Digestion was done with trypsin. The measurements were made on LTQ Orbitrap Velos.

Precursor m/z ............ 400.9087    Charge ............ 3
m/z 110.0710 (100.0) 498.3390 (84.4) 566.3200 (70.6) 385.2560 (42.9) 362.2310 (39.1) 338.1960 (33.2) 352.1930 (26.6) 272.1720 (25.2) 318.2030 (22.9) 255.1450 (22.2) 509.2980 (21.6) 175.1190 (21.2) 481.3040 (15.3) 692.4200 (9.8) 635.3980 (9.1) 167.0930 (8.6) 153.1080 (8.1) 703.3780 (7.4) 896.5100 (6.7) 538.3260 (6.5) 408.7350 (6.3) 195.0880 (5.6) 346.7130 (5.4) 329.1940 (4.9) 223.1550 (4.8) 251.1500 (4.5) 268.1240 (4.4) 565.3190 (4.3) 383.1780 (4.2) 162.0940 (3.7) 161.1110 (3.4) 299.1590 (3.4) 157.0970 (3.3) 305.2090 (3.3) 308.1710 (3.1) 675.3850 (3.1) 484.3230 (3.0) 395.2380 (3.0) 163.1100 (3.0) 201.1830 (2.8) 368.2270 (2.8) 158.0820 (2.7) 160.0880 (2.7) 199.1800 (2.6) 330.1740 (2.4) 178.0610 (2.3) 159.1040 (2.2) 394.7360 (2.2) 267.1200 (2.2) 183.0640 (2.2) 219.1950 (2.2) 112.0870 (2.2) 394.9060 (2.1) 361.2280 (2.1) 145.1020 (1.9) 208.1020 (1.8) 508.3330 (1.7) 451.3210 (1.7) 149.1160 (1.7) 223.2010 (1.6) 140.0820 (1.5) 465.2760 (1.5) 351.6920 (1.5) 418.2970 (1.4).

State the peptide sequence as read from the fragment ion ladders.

The precursor, m/z 400.9087 with charge state 3+, has neutral mass 1199.704 Da.

The y-ion series, read from the C-terminus, with a start of 19.018 (water plus a proton):
y1 175.1190: +156.1012 = R
y2 272.1720: +97.0530 = P
y3 385.2560: +113.0840 = L/I
y4 498.3390: +113.0830 = L/I
y5 635.3980: +137.0590 = H
y6 692.4200: +57.0220 = G
From the final y ion to the full peptide (MH+): 508.29 = a gap, perhaps F + G, after taking off the terminal +304.21

From the N-terminus, the b series, with one proton (1.007) as its origin:
b1 362.2310: +361.2237 = G with the terminal +304.21
b2 509.2980: +147.0670 = F
b3 566.3200: +57.0220 = G
b4 703.3780: +137.0580 = H

Peptide matched to the spectrum: (+304.21)-GFGHLLPR, computed mass 1199.708 Da. Caveat: nothing in these steps tells L from I.

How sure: 99%
Labelled peaks: imm H = 110.0710 | imm R-NH3 = 112.0870 | GH-CO internal = 167.0930 | y1 = 175.1190 | GH internal = 195.0880 | HL-CO internal = 223.1550 | HL internal = 251.1500 | y2-NH3 = 255.1450 | y2 = 272.1720 | GHL internal = 308.1710 | y5^2+ = 318.2030 | y6-NH3^2+ = 338.1960 | y6^2+ = 346.7130 | b4^2+ = 352.1930 | b1 = 362.2310 | y3-NH3 = 368.2270 | y3 = 385.2560 | precursor-H2O^3+ = 394.9060 | precursor-NH3^3+ = 395.2380 | b5^2+ = 408.7350 | b6^2+ = 465.2760 | a2 = 481.3040 | y4 = 498.3390 | b2 = 509.2980 | a3 = 538.3260 | b3 = 566.3200 | y5 = 635.3980 | y6-NH3 = 675.3850 | y6 = 692.4200 | b4 = 703.3780